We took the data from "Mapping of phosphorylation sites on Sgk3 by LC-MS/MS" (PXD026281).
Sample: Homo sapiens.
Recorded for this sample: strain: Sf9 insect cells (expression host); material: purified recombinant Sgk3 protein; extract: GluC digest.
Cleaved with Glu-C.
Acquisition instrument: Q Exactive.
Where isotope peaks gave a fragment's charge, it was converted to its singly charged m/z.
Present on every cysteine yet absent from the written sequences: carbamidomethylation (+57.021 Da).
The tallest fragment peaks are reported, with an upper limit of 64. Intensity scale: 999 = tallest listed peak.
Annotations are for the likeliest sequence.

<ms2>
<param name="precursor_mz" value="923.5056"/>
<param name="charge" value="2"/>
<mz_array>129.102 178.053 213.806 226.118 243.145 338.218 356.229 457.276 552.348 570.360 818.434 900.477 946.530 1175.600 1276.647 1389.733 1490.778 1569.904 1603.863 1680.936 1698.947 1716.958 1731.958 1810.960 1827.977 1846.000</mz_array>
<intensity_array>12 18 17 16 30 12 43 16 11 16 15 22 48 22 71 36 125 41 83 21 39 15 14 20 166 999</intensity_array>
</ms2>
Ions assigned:
- b(2)-NH3, 226.118
- b(2), 243.145
- b(3)-H2O, 338.218
- b(3), 356.229
- b(4), 457.276
- b(5)-H2O, 552.348
- b(5), 570.360
- y(7), 818.434
- b(8), 900.477
- y(8), 946.530
- y(10), 1175.600
- y(11), 1276.647
- y(12), 1389.733
- y(13), 1490.778
- b(14), 1569.904
- y(14), 1603.863
- b(15)-H2O, 1680.936
- b(15), 1698.947
- y(15), 1731.958
- precursor, 1846.000
Top candidate: NKITITNDKGRLSKEE (confidence 0.99)
Mods: none
Formula: C77H136N24O28
Monoisotopic mass: 1844.9956 Da
Mass error: +0.6 ppm
Share of listed intensity explained: 87%
Bonds covered: 10 of 15